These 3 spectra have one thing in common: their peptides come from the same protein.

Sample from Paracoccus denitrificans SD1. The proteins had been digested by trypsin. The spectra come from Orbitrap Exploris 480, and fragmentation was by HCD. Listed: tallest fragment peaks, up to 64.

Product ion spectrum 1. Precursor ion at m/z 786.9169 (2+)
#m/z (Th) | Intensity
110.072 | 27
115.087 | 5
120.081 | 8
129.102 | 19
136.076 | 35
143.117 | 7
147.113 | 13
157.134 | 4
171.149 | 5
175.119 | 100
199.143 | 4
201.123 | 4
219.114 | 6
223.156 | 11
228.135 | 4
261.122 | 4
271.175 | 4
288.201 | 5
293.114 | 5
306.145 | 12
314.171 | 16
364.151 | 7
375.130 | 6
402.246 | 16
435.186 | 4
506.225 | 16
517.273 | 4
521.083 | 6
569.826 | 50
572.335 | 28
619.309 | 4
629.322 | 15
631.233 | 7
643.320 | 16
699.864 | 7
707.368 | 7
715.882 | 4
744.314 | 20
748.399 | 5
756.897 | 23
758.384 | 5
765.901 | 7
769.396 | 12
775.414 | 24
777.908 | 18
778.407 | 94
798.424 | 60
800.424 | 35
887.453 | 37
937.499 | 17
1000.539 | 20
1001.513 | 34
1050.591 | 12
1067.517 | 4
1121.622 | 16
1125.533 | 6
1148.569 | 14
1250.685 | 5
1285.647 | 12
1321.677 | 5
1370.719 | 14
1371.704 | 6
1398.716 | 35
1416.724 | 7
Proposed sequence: AAYEALRPEFHLR (secure)
Fragment matches:
- 175.12: y1
- 778.41: precursor-NH3^2
- 798.42: y6
- 569.83: y9^2
- 1398.72: b12
- 136.08: imm. Y
- 1001.51: b9
- 572.34: y4
- 110.07: imm. H
- 775.41: b7
- 777.91: precursor-H2O^2
- 937.50: y7-NH3
- 643.32: b11^2
- 314.17: internal EAL
- 506.23: b5
- 1121.62: y9-NH3
- 1148.57: b10
- 1370.72: a12
- 1285.65: b11
- 1050.59: y8-NH3
- 306.15: b3
- 120.08: imm. F
- 707.37: y11-NH3^2
- 699.86: b12^2
- 364.15: internal AYE
- 293.11: internal YE
- 288.20: y2
- 1250.69: y10-NH3
- 115.09: a2
- 758.38: b7-NH3
- 715.88: y11^2
- 435.19: b4
- 619.31: b6
- 271.18: y2-NH3

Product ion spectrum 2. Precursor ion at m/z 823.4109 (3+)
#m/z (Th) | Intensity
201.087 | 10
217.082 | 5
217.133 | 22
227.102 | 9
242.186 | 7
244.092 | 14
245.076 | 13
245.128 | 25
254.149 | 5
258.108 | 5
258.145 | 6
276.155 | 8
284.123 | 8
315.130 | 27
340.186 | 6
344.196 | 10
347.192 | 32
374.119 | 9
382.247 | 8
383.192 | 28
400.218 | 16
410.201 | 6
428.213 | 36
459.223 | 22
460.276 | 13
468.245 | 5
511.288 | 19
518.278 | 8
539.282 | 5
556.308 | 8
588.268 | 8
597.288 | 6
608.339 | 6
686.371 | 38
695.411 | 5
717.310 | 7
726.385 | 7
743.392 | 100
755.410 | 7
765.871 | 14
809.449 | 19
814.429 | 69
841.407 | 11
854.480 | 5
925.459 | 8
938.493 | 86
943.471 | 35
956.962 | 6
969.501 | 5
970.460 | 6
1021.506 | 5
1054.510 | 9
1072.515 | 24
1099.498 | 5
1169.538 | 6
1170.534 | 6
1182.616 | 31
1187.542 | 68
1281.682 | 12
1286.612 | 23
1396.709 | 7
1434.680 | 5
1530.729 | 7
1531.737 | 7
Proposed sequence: GGEALKPGVEPFVDEEAGPEIAEK (secure)
Fragment matches:
- 743.39: y7
- 938.49: b10
- 814.43: y8
- 1187.54: y11
- 686.37: y6
- 428.21: b5
- 943.47: y9
- 347.19: y3
- 1182.62: b12
- 383.19: internal PGVE
- 315.13: b4
- 245.13: internal PF
- 1072.52: y10
- 1286.61: y12
- 459.22: internal PFVD
- 217.13: internal PF-CO
- 809.45: b9
- 400.22: a5
- 765.87: y14^2
- 244.09: b3
- 245.08: internal DE
- 460.28: y4
- 1281.68: b13
- 344.20: internal PFV
- 201.09: internal EA
- 227.10: internal EP
- 1054.51: y10-H2O
- 374.12: internal DEE
- 588.27: internal PFVDE
- 556.31: b6
- 284.12: internal GPE
- 518.28: b11^2
- 276.16: y2
- 382.25: internal KPGV
- 925.46: y9-H2O
- 1531.74: y14+i
- 1530.73: y14
- 717.31: internal PFVDEE
- 1396.71: b14
- 242.19: internal LK
- 1170.53: y11-H2O+i
- 340.19: internal PEI
- 1169.54: y11-H2O
- 258.15: y2-H2O
- 956.96: y18^2
- 410.20: b5-H2O
- 217.08: internal DE-CO
- 254.15: internal PGV
- 258.11: internal GEA
- 539.28: b6-NH3

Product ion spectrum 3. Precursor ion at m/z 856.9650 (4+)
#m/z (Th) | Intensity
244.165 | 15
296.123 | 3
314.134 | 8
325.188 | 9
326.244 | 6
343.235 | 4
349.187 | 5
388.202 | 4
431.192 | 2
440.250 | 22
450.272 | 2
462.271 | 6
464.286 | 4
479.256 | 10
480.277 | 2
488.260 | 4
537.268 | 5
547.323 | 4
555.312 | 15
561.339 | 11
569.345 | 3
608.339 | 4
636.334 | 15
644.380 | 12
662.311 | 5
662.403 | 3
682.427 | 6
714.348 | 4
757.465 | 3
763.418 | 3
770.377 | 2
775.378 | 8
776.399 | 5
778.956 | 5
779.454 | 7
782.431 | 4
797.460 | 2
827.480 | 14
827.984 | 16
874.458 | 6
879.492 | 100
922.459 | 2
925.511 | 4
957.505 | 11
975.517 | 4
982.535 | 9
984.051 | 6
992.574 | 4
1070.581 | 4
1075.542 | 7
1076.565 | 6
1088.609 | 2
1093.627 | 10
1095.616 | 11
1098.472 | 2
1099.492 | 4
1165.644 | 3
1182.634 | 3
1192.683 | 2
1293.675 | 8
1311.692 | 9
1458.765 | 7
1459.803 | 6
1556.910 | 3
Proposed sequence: LVLWGLDQGLSEFPESPPPGLVTIPNLPDVPK (secure)
Fragment matches:
- 879.49: y8
- 440.25: y8^2
- 827.98: y16^2+i
- 555.31: y5
- 244.17: y2
- 636.33: internal PNLPDV
- 827.48: y16^2
- 644.38: y12-H2O^2
- 561.34: internal PPPGLV
- 1095.62: b10
- 1093.63: y10
- 982.54: b9
- 325.19: internal IPN
- 1311.69: b12
- 314.13: internal PES
- 1293.68: b12-H2O
- 1458.77: b13
- 779.45: b7-H2O
- 462.27: internal PPPGL
- 682.43: b6
- 984.05: y19^2
- 326.24: b3
- 778.96: y15^2
- 537.27: internal PNLPD
- 349.19: internal PPPG
- 547.32: y10^2
- 992.57: y9
- 782.43: y7
- 464.29: internal PPGLV
- 925.51: b8
- 343.24: y3
- 569.35: b5
- 1182.63: b11
- 296.12: internal PES-H2O
- 1556.91: y15
- 1192.68: y11
- 797.46: b7

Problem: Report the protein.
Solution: Helicase domain protein (Pden_1828, A1B331).

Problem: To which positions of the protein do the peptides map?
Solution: AAYEALRPEFHLR (524-536), GGEALKPGVEPFVDEEAGPEIAEK (569-592), LVLWGLDQGLSEFPESPPPGLVTIPNLPDVPK (686-717).

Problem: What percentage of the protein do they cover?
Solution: In residues: 69 of 975, or 7%.